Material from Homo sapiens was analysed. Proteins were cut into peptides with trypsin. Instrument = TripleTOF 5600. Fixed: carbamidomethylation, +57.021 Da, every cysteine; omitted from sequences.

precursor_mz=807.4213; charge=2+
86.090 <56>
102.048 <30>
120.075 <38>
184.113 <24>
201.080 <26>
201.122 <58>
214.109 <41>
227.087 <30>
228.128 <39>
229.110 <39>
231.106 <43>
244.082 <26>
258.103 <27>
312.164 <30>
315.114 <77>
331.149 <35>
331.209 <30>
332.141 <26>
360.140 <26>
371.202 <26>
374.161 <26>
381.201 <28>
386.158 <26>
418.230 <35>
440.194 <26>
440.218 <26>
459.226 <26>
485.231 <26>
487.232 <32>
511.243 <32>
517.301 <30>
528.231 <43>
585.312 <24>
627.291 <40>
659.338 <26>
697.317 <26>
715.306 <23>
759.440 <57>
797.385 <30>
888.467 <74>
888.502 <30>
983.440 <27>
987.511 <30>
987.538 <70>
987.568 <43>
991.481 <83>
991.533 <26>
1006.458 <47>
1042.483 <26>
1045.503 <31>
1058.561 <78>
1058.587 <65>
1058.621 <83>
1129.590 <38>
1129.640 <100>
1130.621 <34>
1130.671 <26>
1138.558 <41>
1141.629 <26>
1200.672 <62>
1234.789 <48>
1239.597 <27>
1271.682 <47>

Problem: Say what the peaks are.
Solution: 331.209 is y_3+, 485.231 is b_6+, 517.301 is y_5+, 759.440 is y_7+, 888.467 is y_8+, 987.538 is y_9+, 1058.587 is y_10+, 1129.640 is y_11+, 1200.672 is y_12+, 1271.682 is y_13+

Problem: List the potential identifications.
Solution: VGGEAAAAVEELVSGVR
Reliability: 0.99

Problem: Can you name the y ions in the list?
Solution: y3, y5, y7, y8, y9, y10, y11, y12 and y13.

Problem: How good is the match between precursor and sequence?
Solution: Error -8.7 ppm vs. calculated m/z 807.4283.

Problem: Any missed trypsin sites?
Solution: None were missed.

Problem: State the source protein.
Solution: CDKN2AIP N-terminal-like protein (CDKN2AIPNL, Q96HQ2), residues 2 to 18.